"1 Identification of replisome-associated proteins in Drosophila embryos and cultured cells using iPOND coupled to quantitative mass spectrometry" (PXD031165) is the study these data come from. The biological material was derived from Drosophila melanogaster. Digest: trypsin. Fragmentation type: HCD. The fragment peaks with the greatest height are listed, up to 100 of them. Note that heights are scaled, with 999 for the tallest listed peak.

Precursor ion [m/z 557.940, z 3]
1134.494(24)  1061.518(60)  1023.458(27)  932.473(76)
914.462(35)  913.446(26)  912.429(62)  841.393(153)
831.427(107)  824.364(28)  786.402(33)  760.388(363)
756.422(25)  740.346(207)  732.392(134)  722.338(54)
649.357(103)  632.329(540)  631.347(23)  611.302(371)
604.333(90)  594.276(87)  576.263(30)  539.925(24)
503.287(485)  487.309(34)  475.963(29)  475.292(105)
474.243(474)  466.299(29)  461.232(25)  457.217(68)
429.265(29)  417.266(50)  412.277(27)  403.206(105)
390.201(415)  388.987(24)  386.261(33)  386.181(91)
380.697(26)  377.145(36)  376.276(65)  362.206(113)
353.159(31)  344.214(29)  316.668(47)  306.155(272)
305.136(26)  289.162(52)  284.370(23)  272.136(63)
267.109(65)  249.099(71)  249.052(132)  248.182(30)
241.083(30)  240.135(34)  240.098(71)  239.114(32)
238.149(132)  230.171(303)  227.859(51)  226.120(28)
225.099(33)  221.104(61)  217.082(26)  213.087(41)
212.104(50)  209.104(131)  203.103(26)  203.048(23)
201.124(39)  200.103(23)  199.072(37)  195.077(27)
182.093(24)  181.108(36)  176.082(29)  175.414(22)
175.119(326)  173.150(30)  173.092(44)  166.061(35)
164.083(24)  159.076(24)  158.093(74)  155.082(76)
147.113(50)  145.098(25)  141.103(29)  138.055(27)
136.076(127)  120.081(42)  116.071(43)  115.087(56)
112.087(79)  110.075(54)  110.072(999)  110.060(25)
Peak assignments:
H immonium	110.072
R-NH3 immonium	112.087
int. AT-CO	145.098
int. AT-H2O	155.082
y1-NH3	158.093
int. AT	173.092
y1	175.119
int. HA-CO	181.108
int. QA	200.103
int. HA	209.104
whole tag	230.171
int. EH-CO	239.114
int. EH-H2O	249.099
int. EH	267.109
y2-NH3	272.136
y2	289.162
y5²⁺	306.155
a1	362.206
y3-NH3	386.181
b1	390.201
y3	403.206
y4-NH3	457.217
y4	474.243
a2	475.292
b2	503.287
y10-H2O²⁺	576.263
y5-NH3	594.276
a3	604.333
y5	611.302
b3	632.329
y6-H2O	722.338
a4	732.392
y6	740.346
b4	760.388
y7-NH3	824.364
b5	831.427
y7	841.393
y8	912.429
b6-H2O	914.462
b6	932.473
y9-NH3	1023.458
b7	1061.518
Likeliest peptide: [+229.1629]-C[+57.0215]IEQATEHANNR
Probability: 0.99
Competing matches: -
PTMs: a TMT 6/10/11-plex tag on the N-terminus and carbamidomethylation on C1
Chemical formula: C64[13C]4H111N22[15N]O24S
Monoisotopic mass: 1670.7998 Da
Explained intensity: 75%
Precursor neutral mass: 1670.798 Da